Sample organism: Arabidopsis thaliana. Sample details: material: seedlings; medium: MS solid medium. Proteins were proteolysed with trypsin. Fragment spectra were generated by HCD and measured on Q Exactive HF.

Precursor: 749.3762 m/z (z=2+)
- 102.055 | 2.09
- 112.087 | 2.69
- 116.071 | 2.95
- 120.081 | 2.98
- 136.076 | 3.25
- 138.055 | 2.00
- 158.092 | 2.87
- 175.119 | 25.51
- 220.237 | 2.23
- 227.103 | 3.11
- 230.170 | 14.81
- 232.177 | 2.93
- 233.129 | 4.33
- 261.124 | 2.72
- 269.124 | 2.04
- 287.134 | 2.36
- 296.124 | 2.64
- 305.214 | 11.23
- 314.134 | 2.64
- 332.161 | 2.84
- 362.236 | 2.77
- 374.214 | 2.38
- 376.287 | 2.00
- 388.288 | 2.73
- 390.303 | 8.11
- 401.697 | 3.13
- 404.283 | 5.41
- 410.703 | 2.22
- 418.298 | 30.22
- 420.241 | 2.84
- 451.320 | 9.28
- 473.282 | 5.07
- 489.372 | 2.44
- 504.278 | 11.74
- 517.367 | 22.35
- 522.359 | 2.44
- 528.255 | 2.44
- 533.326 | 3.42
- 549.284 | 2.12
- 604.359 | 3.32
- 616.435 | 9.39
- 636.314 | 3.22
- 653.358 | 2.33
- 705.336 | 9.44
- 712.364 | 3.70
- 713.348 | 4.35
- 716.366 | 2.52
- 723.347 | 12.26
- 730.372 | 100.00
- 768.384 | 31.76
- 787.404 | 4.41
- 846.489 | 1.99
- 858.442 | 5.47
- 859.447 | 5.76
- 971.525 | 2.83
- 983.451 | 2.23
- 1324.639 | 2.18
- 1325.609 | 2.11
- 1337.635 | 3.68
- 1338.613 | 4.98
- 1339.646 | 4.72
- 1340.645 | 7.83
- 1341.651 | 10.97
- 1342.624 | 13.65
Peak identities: 730.372 [y_6], 768.384 [b_5], 175.119 [y_1], 504.278 [y_4], 305.214 [tag ion], 713.348 [y_6-17], 712.364 [y_6-18], 120.081 [F immonium], 158.092 [y_1-17], 362.236 [b_1], 112.087 [R-17 immonium], 314.134 [PES internal], 296.124 [PES-18 internal], 287.134 [y_2-17], 653.358 [b_4], 102.055 [E immonium]
Putative peptide: [+304.2071]-GSGFDPESLER
ID confidence: 0.99
Precursor error: -3.6 ppm; Intensity explained: 44%; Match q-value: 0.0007
Another precursor seems to contribute: [+304.2071]-DESSPYAAM[+15.9949]LAAQDVAQR/3 at m/z 748.37, with 374.214 [y_3], 473.282 [y_4], 549.284 [b_2], 636.314 [b_3], 716.366 [y_6], 723.347 [b_4], 787.404 [y_7], 858.442 [y_8], 971.525 [y_9]